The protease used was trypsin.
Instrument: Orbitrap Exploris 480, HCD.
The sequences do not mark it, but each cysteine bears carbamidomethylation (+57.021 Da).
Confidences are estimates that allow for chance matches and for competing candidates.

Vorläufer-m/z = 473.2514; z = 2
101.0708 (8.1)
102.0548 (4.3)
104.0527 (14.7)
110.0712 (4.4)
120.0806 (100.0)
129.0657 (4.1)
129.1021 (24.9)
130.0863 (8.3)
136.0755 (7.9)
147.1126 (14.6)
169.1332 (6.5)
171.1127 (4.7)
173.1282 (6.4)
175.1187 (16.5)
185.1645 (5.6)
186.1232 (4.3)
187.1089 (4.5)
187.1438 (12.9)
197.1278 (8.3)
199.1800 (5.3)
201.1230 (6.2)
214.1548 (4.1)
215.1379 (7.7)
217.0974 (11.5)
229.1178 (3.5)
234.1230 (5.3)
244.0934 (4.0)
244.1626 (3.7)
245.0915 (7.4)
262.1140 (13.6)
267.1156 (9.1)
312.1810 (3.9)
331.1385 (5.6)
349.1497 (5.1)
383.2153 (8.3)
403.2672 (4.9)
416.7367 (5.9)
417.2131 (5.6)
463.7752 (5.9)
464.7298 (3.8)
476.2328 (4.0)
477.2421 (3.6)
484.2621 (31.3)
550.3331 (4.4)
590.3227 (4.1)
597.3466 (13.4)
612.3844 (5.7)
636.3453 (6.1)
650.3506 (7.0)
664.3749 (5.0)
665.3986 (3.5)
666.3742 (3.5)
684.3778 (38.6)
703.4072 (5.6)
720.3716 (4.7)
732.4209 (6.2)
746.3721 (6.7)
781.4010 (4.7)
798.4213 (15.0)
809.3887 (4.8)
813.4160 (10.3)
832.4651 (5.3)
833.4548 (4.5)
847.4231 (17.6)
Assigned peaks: 175.12 y1 +R, 312.18 y2 +H, 383.22 y3 +A, 484.26 y4 +T, 597.35 y5 +L, 684.38 y6 +S, 798.42 y7 +N, 349.15 b3 +FNS, 666.37 y6-18, 781.40 y7-17, 245.09 b2-17, 331.14 b3-18, 234.12 a2, 464.73 precursor-17^2+, 173.13 int. SL-28, 187.14 int. LT-28, 197.13 int. LT-18, 201.12 int. SL, 215.14 int. LT, 110.07 Imm-H, 120.08 Imm-F
First choice: FNSLTAHR, 99%
Mods: none | Matched intensity: 51% | Cleavages seen: 7 of 7 | Peptide ends: one end was not made by the enzyme | Order not fixed by the main ion series: none